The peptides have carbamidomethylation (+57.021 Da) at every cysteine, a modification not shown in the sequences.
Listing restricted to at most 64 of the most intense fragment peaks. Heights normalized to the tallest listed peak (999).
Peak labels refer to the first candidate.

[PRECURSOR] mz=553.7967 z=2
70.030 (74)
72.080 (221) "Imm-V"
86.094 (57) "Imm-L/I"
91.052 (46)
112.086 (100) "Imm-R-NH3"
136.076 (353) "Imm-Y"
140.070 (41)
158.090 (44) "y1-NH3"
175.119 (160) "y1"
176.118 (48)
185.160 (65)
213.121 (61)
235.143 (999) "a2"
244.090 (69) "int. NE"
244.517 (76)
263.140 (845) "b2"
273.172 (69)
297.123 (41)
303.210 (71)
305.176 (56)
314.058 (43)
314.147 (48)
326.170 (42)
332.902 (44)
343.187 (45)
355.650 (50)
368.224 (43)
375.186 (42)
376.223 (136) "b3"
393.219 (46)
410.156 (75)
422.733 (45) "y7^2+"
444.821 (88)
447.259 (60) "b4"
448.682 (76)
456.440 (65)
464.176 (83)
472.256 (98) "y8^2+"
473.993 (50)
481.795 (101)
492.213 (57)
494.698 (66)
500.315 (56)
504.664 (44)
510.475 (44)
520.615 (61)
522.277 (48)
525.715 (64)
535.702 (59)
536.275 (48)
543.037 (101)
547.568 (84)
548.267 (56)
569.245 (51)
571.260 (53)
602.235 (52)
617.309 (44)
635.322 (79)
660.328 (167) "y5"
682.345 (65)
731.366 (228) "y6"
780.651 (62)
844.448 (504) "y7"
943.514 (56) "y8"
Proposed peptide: YVLANEIER
Probability correct: 0.99
Other contenders: -
PTMs: none
Chemical formula: C49H79N13O16
Theoretical neutral mass: 1105.5768 Da
Matched intensity: 60%
Source protein: Replication factor A (rpaA, I3R1A8)
Residues: 286-294
Precursor neutral mass: 1105.579 Da

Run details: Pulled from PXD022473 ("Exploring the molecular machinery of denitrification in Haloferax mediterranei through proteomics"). Derived from Haloferax mediterranei ATCC 33500. Cleaved with trypsin. The spectra were recorded with CID fragmentation.